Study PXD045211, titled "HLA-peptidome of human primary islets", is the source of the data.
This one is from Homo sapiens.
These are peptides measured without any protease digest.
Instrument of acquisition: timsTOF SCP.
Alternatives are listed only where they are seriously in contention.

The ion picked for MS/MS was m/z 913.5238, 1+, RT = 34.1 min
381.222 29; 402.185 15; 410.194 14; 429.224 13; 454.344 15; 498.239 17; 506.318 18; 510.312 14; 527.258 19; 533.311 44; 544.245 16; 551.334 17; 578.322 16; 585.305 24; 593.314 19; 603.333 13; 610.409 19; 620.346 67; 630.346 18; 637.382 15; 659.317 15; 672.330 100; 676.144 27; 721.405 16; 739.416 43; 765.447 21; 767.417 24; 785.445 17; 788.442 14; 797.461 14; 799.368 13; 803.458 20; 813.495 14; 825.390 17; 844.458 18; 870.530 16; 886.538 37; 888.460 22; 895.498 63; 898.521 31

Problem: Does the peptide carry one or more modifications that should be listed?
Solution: None.

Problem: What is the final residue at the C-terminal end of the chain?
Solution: The residue is lysine (K).

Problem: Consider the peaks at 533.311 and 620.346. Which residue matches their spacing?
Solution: Taking the difference yields 87.035, in agreement with serine (S), residue mass 87.032.

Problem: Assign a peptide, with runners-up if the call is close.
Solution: KLSGFSFK, probability 99%

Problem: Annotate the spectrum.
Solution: y3 = 381.222; b5 = 533.311; y5 = 585.305; b6-NH3 = 603.333; b6 = 620.346; y6 = 672.330; a7 = 739.416; b7 = 767.417; y7 = 785.445; precursor-H2O = 895.498

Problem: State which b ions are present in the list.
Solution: b5, b6 and b7.

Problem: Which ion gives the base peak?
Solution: The peak at m/z 672.330 is assigned to y6, which represents the last 6 residues (SGFSFK), charge 1+.

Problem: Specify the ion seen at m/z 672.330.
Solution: Ion: y6. m/z: 672.330. Corresponds to the last 6 residues (SGFSFK), charge 1+.

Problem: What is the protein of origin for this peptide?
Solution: Myristoylated alanine-rich C-kinase substrate (MARCKS, P29966), residues 165 to 172.